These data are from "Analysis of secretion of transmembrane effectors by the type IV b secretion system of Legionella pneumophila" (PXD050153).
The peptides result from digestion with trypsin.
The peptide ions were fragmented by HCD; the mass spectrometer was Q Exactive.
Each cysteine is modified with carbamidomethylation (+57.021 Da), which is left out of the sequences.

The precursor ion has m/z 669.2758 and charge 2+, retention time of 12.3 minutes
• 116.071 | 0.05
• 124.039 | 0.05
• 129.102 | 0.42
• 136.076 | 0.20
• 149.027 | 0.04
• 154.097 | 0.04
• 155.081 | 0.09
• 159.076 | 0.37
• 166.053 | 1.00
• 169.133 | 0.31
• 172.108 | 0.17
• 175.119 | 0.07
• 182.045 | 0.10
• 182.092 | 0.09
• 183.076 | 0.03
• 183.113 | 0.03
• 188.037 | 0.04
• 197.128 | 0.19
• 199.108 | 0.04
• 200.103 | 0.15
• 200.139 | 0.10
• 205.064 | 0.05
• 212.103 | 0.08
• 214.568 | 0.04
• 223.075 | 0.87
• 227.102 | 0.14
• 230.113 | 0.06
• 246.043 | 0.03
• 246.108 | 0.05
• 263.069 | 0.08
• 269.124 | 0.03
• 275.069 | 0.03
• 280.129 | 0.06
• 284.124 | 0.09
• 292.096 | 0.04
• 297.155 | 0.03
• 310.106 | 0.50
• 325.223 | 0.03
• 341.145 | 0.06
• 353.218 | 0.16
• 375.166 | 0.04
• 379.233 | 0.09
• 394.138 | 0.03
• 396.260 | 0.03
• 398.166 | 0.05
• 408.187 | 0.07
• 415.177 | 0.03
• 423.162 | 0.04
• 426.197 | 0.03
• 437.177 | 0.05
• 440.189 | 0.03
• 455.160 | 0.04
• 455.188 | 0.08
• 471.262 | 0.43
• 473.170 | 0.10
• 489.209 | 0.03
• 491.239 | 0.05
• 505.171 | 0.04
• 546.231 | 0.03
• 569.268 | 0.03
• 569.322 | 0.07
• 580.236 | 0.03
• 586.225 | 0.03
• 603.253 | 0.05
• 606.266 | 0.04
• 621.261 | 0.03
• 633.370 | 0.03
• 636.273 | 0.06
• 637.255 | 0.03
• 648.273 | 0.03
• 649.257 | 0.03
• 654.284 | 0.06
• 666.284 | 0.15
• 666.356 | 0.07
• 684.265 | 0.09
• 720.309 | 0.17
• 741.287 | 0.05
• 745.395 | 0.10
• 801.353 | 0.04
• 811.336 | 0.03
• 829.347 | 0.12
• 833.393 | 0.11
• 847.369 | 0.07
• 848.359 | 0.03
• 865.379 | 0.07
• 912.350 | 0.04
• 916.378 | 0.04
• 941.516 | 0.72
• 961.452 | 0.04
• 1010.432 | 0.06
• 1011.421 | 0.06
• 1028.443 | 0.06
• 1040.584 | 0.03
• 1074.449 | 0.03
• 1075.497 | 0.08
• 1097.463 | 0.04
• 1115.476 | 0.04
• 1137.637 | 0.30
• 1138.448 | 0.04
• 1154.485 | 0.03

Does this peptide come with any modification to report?
Modified: yes (oxidation on M14).

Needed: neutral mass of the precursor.
The m/z less the proton mass (1.00728), all multiplied by 2, is 1336.537 Da.

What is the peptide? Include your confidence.
QAPEGGGGPNYSGM[Oxidation], very high, 99%

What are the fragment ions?
136.076 -> immonium Y, 155.081 -> GP internal, 159.076 -> y(2)-CH4SO, 166.053 -> y(1), 172.108 -> a(2), 182.092 -> b(2)-H2O, 183.076 -> b(2)-NH3, 199.108 -> PE-CO internal, 200.103 -> b(2), 205.064 -> y(2)-H2O, 212.103 -> PN internal, 223.075 -> y(2), 227.102 -> PE internal, 246.108 -> y(3)-CH4SO, 269.124 -> GPN internal, 280.129 -> b(3)-NH3, 284.124 -> PEG internal, 292.096 -> y(3)-H2O, 297.155 -> b(3), 310.106 -> y(3), 341.145 -> PEGG internal, 375.166 -> PNY internal, 398.166 -> PEGGG internal, 408.187 -> b(4)-H2O, 426.197 -> b(4), 455.160 -> y(4)-H2O, 455.188 -> PEGGGG internal, 473.170 -> y(4), 580.236 -> b(7)-NH3, 636.273 -> b(8)-H2O, 637.255 -> b(8)-NH3, 654.284 -> b(8), 684.265 -> y(6), 741.287 -> y(7), 847.369 -> b(10)-H2O, 848.359 -> b(10)-NH3, 865.379 -> b(10), 912.350 -> y(10), 1010.432 -> b(11)-H2O, 1011.421 -> b(11)-NH3, 1028.443 -> b(11), 1074.449 -> y(12)-CH4SO, 1097.463 -> b(12)-H2O, 1115.476 -> b(12), 1138.448 -> y(12), 1154.485 -> b(13)-H2O